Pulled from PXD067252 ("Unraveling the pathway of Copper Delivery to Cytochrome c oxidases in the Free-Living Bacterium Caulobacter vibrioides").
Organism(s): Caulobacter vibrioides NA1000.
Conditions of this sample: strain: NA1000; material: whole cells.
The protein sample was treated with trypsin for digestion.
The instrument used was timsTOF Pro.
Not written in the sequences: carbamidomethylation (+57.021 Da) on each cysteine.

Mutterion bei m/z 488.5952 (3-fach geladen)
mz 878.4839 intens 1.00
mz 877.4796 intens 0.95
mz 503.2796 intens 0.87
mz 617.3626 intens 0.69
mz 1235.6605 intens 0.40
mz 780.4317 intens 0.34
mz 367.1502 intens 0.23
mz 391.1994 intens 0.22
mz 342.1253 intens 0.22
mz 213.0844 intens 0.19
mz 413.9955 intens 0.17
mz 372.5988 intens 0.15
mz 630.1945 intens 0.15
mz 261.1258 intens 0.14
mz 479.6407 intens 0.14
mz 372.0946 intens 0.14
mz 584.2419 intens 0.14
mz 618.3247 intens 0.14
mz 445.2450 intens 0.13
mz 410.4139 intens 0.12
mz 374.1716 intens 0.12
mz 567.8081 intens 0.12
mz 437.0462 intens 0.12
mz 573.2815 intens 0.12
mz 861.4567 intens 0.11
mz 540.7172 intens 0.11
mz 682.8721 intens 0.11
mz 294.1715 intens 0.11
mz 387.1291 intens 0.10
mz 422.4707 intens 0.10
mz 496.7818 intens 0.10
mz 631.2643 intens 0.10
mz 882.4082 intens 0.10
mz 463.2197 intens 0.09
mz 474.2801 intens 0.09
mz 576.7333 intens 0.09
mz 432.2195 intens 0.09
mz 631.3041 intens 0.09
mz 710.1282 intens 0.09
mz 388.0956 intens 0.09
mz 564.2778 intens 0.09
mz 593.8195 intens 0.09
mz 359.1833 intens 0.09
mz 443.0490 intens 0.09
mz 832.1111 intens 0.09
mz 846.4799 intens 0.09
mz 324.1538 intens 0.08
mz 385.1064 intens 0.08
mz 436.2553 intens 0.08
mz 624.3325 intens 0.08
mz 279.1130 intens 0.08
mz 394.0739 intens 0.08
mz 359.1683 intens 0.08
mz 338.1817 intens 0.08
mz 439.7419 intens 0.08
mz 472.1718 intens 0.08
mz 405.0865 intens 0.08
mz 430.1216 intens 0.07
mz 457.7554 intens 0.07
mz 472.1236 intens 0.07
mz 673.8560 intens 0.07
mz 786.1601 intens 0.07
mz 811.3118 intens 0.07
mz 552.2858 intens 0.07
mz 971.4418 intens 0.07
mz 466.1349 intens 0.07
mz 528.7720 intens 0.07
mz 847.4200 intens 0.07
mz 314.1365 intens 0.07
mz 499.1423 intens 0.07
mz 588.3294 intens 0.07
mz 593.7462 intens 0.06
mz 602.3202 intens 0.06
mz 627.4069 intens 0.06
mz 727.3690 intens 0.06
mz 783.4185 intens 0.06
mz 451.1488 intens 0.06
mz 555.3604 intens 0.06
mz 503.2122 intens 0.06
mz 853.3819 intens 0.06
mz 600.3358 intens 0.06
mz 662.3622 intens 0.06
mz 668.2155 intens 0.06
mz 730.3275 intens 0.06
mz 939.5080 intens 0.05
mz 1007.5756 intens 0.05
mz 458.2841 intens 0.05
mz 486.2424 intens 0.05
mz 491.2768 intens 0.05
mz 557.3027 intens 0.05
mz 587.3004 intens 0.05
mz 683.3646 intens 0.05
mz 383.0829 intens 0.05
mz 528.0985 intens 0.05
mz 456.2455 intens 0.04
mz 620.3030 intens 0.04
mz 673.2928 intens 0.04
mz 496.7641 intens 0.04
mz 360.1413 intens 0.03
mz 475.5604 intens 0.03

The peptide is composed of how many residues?
It has 12 residues.

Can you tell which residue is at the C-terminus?
Arginine, symbol R.

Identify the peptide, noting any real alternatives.
VETEKPYLIESR (prob. 99%)

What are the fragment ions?
360.14 internal-ETE; 374.17 y3-NH3; 391.20 y3; 456.25 internal-TEKP; 567.81 y9²⁺; 587.30 b5; 600.34 y5-NH3; 617.36 y5; 618.32 y10²⁺; 673.86 y11-H2O²⁺; 780.43 y6; 847.42 b7; 877.48 y7; 878.48 y7 M+1; 1235.66 y10

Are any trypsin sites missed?
No site was missed.

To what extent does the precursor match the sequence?
Referenced to the computed m/z of 488.5962, the error is -2.0 ppm.